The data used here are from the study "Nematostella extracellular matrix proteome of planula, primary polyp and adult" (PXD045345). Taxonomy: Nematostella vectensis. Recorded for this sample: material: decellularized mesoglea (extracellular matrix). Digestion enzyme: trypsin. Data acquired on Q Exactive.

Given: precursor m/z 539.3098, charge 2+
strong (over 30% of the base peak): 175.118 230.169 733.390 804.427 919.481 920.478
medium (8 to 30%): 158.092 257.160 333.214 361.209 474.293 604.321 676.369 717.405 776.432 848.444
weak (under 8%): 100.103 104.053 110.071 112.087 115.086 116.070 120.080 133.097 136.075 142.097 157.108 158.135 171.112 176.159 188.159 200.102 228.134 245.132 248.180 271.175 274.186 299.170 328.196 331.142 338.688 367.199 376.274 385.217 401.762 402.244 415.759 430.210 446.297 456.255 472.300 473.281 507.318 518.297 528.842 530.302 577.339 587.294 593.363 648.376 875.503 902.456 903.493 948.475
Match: (tmt)-MIMAGAVR [near certain, 99%]
Modifications: a TMT 6/10/11-plex tag on the N-terminus | Molecular formula: C43[13C]4H85N12[15N]O11S2 | Calculated monoisotopic mass: 1076.6037 Da | Intensity explained: 63% | From protein: phosphatidylinositol-3,5-bisphosphate 3-phosphatase (NEMVEDRAFT_v1g241000, A7RVM7) | Organism: Nematostella vectensis | Stretches of unproven order: none
Peak identities:
immonium M	104.053
immonium R-17	112.087
y1-18	157.108
y1-17	158.092
internal-AV	171.112
y1	175.118
internal-AGA	200.102
internal-GAV	228.134
intact tag	230.169
internal-IM	245.132
y2-17	257.160
y2	274.186
internal-AGAV	299.170
y3-17	328.196
internal-MAGA	331.142
a1	333.214
b1	361.209
y4-17	385.217
y4	402.244
a2	446.297
y5-17	456.255
y5	473.281
b2	474.293
parent-18^2	530.302
a3	577.339
y6-17	587.294
y6	604.321
a4	648.376
b4	676.369
y7	717.405
b5	733.390
a6	776.432
b6	804.427
a7	875.503
b7	903.493